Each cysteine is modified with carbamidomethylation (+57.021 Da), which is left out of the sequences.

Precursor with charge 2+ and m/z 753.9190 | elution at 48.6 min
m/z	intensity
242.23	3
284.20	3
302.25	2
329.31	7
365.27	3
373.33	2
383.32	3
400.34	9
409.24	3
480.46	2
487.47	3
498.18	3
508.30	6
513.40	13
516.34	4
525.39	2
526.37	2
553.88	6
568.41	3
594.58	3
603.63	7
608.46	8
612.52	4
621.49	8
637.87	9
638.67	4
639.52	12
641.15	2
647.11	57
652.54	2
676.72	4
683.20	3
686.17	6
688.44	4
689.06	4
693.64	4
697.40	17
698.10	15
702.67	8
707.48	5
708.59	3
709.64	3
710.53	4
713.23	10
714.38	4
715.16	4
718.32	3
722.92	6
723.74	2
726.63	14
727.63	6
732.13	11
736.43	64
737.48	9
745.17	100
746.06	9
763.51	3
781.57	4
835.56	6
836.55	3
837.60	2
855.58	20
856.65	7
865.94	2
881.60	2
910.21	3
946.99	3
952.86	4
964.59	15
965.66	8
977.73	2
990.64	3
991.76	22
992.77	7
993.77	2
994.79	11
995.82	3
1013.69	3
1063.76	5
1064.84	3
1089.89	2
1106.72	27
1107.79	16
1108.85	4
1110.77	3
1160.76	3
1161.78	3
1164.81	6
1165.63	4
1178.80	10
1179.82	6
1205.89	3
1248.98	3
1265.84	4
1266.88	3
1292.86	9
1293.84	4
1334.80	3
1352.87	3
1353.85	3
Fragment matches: 242.23 is y2 +SK(+8) | 329.31 is y3 +S | 400.34 is y4 +A | 513.40 is y5 +L | 612.52 is y6 +V | 726.63 is y7 +N | 855.58 is y8 +E | 991.76 is y9 +K(+8) | 1106.72 is y10 +D | 1205.89 is y11 +V | 1292.86 is y12 +S | 647.11 is y12++ | 697.40 is y13++ +T | 302.25 is b3 +LTS | 516.34 is b5 +VD | 652.54 is b6 +K(+8) | 781.57 is b7 +E | 994.79 is b9 +NV | 1107.79 is b10 +L | 1178.80 is b11 +A | 1265.84 is b12 +S | 1352.87 is b13 +S | 763.51 is b7-H2O | 977.73 is b9-NH3 | 1160.76 is b11-H2O | 1161.78 is b11-NH3 | 1334.80 is b13-H2O | 373.33 is a4 | 745.17 is prec-H2O++ | 727.63 is y7 iso1 | 856.65 is y8 iso1 | 992.77 is y9 iso1 | 995.82 is b9 iso1 | 1108.85 is b10 iso1 | 1179.82 is b11 iso1 | 1266.88 is b12 iso1 | 1293.84 is y12 iso1 | 1353.85 is b13 iso1
ID: LTSVDK(+8)ENVLASSK(+8)
Conf.: 99%
Precursor error: -2.5 ppm
Protein match: 3-isopropylmalate dehydrogenase (leuB, P65100)
Position in protein: 180-193
Taxon: Staphylococcus aureus
Neutral mass: 1505.823 Da
Residues the ladder does not order: none

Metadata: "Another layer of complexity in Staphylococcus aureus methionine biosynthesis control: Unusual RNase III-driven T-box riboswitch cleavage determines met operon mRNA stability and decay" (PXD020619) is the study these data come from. Species of origin: Staphylococcus aureus subsp. aureus str. Newman. Proteins were digested with trypsin. MS2 fragmentation method: CID. Fragments were measured at unit resolution, so match them within 0.5 m/z.